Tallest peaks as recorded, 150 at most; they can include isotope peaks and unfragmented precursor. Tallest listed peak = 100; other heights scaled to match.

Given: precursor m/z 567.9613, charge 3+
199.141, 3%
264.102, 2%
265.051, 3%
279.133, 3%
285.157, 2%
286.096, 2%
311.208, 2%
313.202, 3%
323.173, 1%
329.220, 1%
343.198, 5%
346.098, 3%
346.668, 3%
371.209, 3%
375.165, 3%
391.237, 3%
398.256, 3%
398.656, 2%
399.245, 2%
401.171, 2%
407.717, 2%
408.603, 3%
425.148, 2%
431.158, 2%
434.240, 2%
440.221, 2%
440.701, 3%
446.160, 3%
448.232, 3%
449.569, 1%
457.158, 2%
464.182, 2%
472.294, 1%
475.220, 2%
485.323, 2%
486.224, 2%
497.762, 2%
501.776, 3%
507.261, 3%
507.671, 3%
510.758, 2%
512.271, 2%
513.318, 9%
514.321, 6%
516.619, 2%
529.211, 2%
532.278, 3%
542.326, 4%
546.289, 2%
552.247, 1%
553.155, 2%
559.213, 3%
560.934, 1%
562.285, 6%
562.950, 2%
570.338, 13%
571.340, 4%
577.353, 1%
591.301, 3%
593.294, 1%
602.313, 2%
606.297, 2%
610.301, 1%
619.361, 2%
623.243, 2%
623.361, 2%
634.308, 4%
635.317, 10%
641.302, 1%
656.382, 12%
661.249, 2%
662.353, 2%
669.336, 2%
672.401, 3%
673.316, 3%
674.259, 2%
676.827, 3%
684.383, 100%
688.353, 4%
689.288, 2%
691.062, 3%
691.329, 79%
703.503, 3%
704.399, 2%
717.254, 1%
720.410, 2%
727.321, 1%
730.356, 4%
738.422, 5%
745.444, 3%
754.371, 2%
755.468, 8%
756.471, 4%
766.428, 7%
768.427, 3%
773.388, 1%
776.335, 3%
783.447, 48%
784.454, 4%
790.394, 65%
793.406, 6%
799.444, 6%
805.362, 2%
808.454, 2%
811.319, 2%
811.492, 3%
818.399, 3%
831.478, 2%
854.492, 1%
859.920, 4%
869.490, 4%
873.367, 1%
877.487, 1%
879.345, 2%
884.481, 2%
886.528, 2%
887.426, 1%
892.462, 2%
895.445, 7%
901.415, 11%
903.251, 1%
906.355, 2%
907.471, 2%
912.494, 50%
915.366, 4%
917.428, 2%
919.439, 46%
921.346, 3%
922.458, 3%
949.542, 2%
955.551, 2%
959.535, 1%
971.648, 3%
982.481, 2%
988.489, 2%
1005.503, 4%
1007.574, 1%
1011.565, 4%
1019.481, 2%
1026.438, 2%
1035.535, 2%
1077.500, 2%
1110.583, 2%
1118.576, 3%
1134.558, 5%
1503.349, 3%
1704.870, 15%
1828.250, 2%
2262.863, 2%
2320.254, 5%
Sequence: RVGSLGNVEVGEDGSVK (very strong)
Modified residues: none
Calculated mass: 1700.8693 Da
Error: -4.3 ppm
Backbone bonds with an ion: 9 of 16
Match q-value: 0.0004
Protein: superoxide dismutase (L914_01718, W2JQN7)
Protein's organism: Phytophthora nicotianae
Observed mass: 1700.862 Da
Matched peaks: internal LGN = 285.157 | b3 = 313.202 | internal VGED = 401.171 | b9-NH3++ = 448.232 | a5 = 485.323 | b5 = 513.318 | b5 isotope = 514.321 | precursor-NH3+++ = 562.285 | b6 = 570.338 | b6 isotope = 571.340 | y6 = 634.308 | a7 = 656.382 | y7-H2O = 673.316 | b14-NH3++ = 676.827 | b7 = 684.383 | y7 = 691.329 | b8-NH3 = 766.428 | y16++ = 773.388 | b8 = 783.447 | b8 isotope = 784.454 | y8 = 790.394 | b9 = 912.494 | y9 = 919.439 | b10 = 1011.565

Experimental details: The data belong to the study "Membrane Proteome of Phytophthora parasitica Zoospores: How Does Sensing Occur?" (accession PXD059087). Origin (species): Phytophthora nicotianae. Proteolytic enzyme: trypsin. Acquired on timsTOF Pro.